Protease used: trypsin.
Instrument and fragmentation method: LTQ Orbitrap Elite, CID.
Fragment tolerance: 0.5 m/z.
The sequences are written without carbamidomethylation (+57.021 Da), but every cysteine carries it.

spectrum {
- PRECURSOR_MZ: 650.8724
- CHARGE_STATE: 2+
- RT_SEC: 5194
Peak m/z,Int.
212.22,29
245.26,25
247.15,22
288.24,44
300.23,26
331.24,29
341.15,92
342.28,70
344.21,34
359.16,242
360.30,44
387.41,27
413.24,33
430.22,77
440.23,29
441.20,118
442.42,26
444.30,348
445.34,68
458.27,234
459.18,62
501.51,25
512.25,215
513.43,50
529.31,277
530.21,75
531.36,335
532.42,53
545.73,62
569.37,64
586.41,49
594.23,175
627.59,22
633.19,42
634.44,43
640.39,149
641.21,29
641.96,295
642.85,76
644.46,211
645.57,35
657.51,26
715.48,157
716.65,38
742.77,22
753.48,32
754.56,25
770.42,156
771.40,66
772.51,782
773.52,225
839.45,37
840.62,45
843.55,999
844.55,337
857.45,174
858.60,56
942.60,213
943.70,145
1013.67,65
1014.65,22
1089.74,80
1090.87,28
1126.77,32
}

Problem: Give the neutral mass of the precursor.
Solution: Mass (neutral) 1299.730 Da, computed as (m/z − 1.00728) × 2.

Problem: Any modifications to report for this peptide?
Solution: Modifications to report: none.

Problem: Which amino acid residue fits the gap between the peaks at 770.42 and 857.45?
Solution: The separation is 87.03, consistent with serine (S) at residue mass 87.03.

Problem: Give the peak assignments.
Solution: 288.24 y2, 387.41 y3, 444.30 y4, 531.36 y5, 644.46 y6, 715.48 y7, 772.51 y8, 843.55 y9, 942.60 y10, 1089.74 y11, 594.23 y12^2, 212.22 b2, 359.16 b3, 458.27 b4, 529.31 b5, 586.41 b6, 657.51 b7, 770.42 b8, 857.45 b9, 1013.67 b11, 1126.77 b12, 341.15 b3-18, 440.23 b4-18, 441.20 b4-17, 512.25 b5-17, 569.37 b6-17, 640.39 b7-17, 753.48 b8-17, 839.45 b9-18, 331.24 a3, 430.22 a4, 641.96 parent-18^2, 360.30 b3 iso1, 445.34 y4 iso1, 459.18 b4 iso1, 530.21 b5 iso1, 532.42 y5 iso1, 641.21 b7-17 iso1, 645.57 y6 iso1, 716.65 y7 iso1, 771.40 b8 iso1, 773.52 y8 iso1, 844.55 y9 iso1, 858.60 b9 iso1, 943.70 y10 iso1, 1014.65 b11 iso1, 1090.87 y11 iso1

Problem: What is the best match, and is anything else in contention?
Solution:
* NPFVAGALSGVLR (very strong)

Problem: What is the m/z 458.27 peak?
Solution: mz=458.27; ion=b4; description=the first 4 residues (NPFV), charge 1+

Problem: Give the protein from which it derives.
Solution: Uncharacterized protein (HNR31_000667, A0A7V9Z4S7), residues 586 to 598.